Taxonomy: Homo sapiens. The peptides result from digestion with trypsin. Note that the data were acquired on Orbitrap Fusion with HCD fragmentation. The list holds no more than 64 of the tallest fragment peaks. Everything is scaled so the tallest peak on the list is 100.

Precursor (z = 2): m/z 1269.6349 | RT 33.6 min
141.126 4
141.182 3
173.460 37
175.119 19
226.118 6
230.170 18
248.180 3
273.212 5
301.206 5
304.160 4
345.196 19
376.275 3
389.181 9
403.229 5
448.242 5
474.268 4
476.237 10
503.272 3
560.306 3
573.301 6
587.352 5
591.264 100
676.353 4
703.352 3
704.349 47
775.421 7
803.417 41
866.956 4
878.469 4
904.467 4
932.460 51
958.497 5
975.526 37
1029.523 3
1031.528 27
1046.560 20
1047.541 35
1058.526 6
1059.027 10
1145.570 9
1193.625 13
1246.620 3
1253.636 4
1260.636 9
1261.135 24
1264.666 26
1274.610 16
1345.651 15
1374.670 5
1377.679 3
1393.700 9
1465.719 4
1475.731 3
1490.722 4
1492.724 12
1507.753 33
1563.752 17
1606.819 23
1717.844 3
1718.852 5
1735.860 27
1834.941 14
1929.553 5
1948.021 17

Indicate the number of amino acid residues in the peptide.
It contains 20 residues.

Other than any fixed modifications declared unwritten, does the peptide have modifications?
Yes. Modification(s): a TMT 6/10/11-plex tag on the N-terminus.

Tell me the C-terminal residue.
R, arginine.

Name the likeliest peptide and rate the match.
[+229.1629]-DMDLVEVNEAFAPQYLAVER
Certainty: 0.90

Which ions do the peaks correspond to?
y1 at 175.119; y2 at 304.160; y3 at 403.229; y4 at 474.268; y5 at 587.352; y7 at 878.469; y8 at 975.526; y9 at 1046.560; y10 at 1193.625; y11 at 1264.666; y12 at 1393.700; y13 at 1507.753; y14 at 1606.819; y15 at 1735.860; y16 at 1834.941; y17 at 1948.021; b1 at 345.196; b2 at 476.237; b3 at 591.264; b4 at 704.349; b5 at 803.417; b6 at 932.460; b7 at 1031.528; b8 at 1145.570; b9 at 1274.610; b10 at 1345.651; b11 at 1492.724; b12 at 1563.752; y8-NH3 at 958.497; y13-NH3 at 1490.722; y15-H2O at 1717.844; y15-NH3 at 1718.852; a2 at 448.242; a4 at 676.353; a5 at 775.421; a6 at 904.467; a9 at 1246.620; prec-H2O++ at 1260.636; prec-NH3++ at 1261.135; int. PQ at 226.118; int. PQY at 389.181; int. PQYLA at 573.301; cleaved tag at 230.170